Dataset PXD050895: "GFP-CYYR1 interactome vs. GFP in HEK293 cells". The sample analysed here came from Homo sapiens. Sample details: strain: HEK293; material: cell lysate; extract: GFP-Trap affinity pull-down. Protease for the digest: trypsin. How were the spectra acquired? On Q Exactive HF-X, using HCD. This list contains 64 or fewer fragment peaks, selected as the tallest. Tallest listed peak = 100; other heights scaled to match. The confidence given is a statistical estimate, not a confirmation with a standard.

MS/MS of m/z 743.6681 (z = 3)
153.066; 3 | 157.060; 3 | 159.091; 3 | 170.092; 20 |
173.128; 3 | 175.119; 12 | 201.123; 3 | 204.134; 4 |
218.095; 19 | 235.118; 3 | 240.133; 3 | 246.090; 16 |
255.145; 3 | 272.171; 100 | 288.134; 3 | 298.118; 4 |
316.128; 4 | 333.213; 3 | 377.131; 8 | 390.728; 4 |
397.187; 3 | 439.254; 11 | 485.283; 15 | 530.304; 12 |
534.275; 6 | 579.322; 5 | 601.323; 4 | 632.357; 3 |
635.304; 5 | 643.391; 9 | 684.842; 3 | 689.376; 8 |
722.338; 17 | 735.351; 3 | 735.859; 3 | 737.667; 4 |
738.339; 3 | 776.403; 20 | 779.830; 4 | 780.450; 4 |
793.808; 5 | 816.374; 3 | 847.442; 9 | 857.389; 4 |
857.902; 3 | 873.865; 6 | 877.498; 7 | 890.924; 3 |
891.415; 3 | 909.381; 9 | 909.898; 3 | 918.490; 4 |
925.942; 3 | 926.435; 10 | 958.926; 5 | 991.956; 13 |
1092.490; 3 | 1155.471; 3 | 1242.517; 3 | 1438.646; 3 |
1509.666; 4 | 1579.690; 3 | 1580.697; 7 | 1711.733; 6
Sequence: [Gln->pyro-Glu]-QM[Oxidation]EKDETVSDCSPHIANIGR 99%
Modified residues: cyclisation to pyroglutamate on the N-terminus and oxidation on M2
Elemental formula: C90H145N27O35S2
Calculated mass: 2227.9838 Da
Error: -0.6 ppm
Explained intensity: 23%
Protein's organism: Homo sapiens
Observed mass: 2227.982 Da
Ion assignments: 175.119: y1 | 316.128: b5++ | 390.728: y7++ | 439.254: y8++ | 530.304: y5 | 534.275: y10++ | 635.304: y12++ | 643.391: y6 | 684.842: y13++ | 722.338: precursor-CH4SO+++ | 735.351: y14++ | 735.859: y14++ isotope | 737.667: precursor-H2O+++ | 780.450: y7 | 793.808: b14++ | 857.389: y16++ | 877.498: y8